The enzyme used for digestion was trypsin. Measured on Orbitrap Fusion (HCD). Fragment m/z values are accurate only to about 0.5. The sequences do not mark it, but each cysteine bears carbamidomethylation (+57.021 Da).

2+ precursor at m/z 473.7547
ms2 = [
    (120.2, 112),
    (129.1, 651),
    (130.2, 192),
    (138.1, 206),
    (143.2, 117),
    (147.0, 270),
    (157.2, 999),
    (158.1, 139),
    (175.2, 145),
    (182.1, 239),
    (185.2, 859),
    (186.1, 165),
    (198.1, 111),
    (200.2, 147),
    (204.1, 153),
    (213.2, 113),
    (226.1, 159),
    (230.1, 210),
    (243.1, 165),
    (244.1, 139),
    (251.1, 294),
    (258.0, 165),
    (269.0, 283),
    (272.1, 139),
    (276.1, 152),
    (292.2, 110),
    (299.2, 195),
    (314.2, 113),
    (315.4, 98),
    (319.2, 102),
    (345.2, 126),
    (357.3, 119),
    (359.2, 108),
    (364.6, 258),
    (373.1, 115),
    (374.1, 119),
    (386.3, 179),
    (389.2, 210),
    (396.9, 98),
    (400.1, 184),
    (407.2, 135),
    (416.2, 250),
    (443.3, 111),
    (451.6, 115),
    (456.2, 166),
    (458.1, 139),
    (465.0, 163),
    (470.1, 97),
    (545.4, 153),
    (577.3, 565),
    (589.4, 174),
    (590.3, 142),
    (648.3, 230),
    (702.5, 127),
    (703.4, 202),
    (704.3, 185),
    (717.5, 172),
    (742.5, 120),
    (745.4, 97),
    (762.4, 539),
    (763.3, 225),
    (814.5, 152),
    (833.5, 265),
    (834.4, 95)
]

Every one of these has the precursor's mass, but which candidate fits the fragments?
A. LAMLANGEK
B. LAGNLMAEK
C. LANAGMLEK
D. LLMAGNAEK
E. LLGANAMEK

Select C (LANAGMLEK). The counts of b and y ions that match are 5 for A, 5 for B, 9 for C, 4 for D and 4 for E.

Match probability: 0.99
Identified fragments: 157.2 a2, 185.2 b2, 129.1 y1-H2O, 577.3 y5, 762.4 y7, 147.0 y1, 833.5 y8, 648.3 y6, 763.3 y7 iso1, 389.2 y3, 299.2 b3, 465.0 parent-H2O^2, 276.1 y2, 745.4 y7-NH3, 834.4 y8 iso1